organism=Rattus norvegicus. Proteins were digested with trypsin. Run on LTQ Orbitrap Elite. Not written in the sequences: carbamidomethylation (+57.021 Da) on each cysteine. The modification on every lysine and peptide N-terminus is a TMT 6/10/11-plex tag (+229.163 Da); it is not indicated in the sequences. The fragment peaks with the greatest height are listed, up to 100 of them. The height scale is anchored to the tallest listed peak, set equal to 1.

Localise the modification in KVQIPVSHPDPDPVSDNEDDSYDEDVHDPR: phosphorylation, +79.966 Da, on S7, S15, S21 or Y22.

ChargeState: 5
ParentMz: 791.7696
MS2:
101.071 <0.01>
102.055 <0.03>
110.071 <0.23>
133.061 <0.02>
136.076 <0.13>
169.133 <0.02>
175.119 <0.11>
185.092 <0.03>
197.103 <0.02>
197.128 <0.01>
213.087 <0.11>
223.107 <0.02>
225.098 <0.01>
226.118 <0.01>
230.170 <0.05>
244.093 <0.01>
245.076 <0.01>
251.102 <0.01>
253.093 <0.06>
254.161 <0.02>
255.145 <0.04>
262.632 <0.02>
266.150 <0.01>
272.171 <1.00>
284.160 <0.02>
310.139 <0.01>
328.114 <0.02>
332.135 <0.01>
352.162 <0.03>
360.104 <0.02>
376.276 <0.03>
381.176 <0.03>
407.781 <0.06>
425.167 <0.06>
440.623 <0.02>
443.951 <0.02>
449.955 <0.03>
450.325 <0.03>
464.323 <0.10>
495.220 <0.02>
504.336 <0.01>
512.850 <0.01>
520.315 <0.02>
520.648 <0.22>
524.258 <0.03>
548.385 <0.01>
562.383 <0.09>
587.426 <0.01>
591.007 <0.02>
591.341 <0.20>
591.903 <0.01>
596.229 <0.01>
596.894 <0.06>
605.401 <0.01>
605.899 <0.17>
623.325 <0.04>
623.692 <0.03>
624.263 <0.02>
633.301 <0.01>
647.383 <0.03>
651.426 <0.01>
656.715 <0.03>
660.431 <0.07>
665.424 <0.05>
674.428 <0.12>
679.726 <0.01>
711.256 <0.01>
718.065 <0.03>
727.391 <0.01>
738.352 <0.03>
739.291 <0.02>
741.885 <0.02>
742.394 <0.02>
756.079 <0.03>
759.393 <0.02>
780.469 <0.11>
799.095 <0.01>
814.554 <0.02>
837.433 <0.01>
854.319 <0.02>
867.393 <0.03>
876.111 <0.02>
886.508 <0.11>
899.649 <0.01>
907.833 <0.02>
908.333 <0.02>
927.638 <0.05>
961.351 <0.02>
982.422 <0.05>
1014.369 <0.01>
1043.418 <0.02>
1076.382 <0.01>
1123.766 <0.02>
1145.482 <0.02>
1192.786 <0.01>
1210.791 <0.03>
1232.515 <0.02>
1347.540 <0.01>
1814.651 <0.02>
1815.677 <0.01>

So it is S15: KVQIPVSHPDPDPVS[Phospho]DNEDDSYDEDVHDPR. The ions y10 at 1232.515 and y11 at 1347.540 fit S15 and not S21. The evidence from y9 at 1145.482, y10 at 1232.515 and y11 at 1347.540 fits S15 and not Y22. The assignment to S15 agrees with b10(3+) at 520.648, b12(3+) at 591.341 and b7(2+) at 605.899, while the assignment to S7 does not.

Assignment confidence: 0.99
Annotation: 101.07 = imm Q, 102.06 = imm E, 110.07 = imm H, 136.08 = imm Y, 169.13 = internal PV-CO, 175.12 = y1, 185.09 = internal PD-CO, 197.10 = internal SH-CO, 197.13 = internal PV, 213.09 = internal PD, 223.11 = internal SY-CO, 225.10 = internal SH, 230.17 = intact tag, 244.09 = internal NE, 245.08 = internal ED, 251.10 = internal SY, 253.09 = internal HD, 254.16 = y2-H2O, 255.15 = y2-NH3, 262.63 = y4(2+), 266.15 = internal PVS-H2O, 272.17 = y2, 284.16 = internal PVS, 310.14 = internal PDP, 328.11 = internal DPD, 352.16 = internal DVH, 360.10 = internal EDD, 407.78 = b3(2+), 425.17 = internal PDPD, 449.96 = b8(3+), 464.32 = b4(2+), 504.34 = b5-NH3(2+), 512.85 = b5(2+), 520.65 = b10(3+), 524.26 = y4, 562.38 = b6(2+), 587.43 = b1, 591.34 = b12(3+), 596.89 = b7-H2O(2+), 605.90 = b7(2+), 623.33 = y5, 623.69 = b13(3+), 633.30 = internal PVSHPD, 656.72 = b14(3+), 665.42 = b8-H2O(2+), 674.43 = b8(2+), 738.35 = y6, 780.47 = b10(2+), 814.55 = b3, 867.39 = y7, 886.51 = b12(2+), 899.65 = a4, 927.64 = b4, 982.42 = y8, 1043.42 = y18-H3PO4(2+), 1123.77 = b6, 1145.48 = y9, 1192.79 = b7-H2O, 1210.79 = b7, 1232.52 = y10, 1347.54 = y11